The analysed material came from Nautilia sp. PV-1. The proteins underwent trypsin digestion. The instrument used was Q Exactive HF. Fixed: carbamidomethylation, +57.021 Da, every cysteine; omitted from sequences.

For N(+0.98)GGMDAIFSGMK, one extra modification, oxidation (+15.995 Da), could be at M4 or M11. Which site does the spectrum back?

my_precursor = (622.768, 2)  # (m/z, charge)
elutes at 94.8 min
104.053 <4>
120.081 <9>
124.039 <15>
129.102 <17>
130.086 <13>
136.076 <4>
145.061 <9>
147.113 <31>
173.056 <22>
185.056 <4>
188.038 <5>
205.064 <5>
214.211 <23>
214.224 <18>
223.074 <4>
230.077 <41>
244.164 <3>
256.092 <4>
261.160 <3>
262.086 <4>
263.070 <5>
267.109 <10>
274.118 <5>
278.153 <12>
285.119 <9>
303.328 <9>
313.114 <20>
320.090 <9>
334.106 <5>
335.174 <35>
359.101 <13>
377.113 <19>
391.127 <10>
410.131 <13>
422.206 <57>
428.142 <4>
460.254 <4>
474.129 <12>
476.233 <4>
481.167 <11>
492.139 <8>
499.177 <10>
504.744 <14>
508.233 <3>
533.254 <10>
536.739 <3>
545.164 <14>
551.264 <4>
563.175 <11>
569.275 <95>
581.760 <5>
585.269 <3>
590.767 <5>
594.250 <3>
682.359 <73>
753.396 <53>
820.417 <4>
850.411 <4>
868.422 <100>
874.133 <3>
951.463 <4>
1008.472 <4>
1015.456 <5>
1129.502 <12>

Putting the modification on M4 matches y5 at 569.275, y6 at 682.359 and y8 at 868.422; putting it on M11 does not. The site turns out to be M4: N(+0.98)GGM(+15.99)DAIFSGMK.

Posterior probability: 0.99
Peak assignments:
104.053  Imm-M
120.081  Imm-F
129.102  y1-H2O
130.086  y1-NH3
145.061  a2
147.113  y1
173.056  b2
205.064  int(GM(+15.99))
230.077  b3
261.160  int(IF)
262.086  int(GGM(+15.99))
263.070  int(M(+15.99)D)
278.153  y2
313.114  b4-CH4SO
320.090  int(GM(+15.99)D)
334.106  int(M(+15.99)DA)
335.174  y3
359.101  b4-H2O
377.113  b4
391.127  int(GM(+15.99)DA)
422.206  y4
428.142  b5-CH4SO
474.129  b5-H2O
476.233  y9-CH4SO 2+
492.139  b5
499.177  b6-CH4SO
504.744  y10-CH4SO 2+
508.233  y9 2+
536.739  y10 2+
545.164  b6-H2O
551.264  y5-H2O
563.175  b6
569.275  y5
590.767  prec-CH4SO 2+
682.359  y6
753.396  y7
850.411  y8-H2O
868.422  y8
951.463  y9-CH4SO
1015.456  y9
1129.502  y11